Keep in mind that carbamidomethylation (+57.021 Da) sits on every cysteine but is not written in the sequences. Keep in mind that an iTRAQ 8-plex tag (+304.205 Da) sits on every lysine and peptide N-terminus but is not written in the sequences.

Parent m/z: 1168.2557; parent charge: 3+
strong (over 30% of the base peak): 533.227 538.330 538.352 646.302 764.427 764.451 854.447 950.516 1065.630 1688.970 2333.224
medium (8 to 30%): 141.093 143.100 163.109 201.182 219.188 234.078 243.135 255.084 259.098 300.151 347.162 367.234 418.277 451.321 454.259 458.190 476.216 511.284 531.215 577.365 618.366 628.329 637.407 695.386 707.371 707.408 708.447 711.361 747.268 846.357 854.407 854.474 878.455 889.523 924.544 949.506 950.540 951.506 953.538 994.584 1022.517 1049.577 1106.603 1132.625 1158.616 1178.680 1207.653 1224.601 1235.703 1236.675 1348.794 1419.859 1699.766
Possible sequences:
* SSDLFPASDSSSDVIVGVLDTGVWPESK (high)
Mods: only the fixed ones
Precursor mass error: -14.9 ppm
Bonds covered: 12 of 27
Neutral mass: 3501.745 Da
Fragment matches:
ion	m/z
b5	854.447
y4	764.451
y5	950.516
y2	538.352
y1	451.321
b4	707.371
y7	1106.603
b9	1224.601
b14	1699.766
y8	1207.653
y6	1049.577
b6	951.506

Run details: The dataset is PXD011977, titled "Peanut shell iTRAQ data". Species of origin: Arachis hypogaea. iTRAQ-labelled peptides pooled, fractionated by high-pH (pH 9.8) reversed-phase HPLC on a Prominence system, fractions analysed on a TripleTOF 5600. Sample details: run type: fraction series; material: shell; extract: high-pH reversed-phase peptide fraction; itraq channels: mixed treatment conditions. Peptides were produced with trypsin as the protease. Tandem mass spectra were obtained on TripleTOF 5600.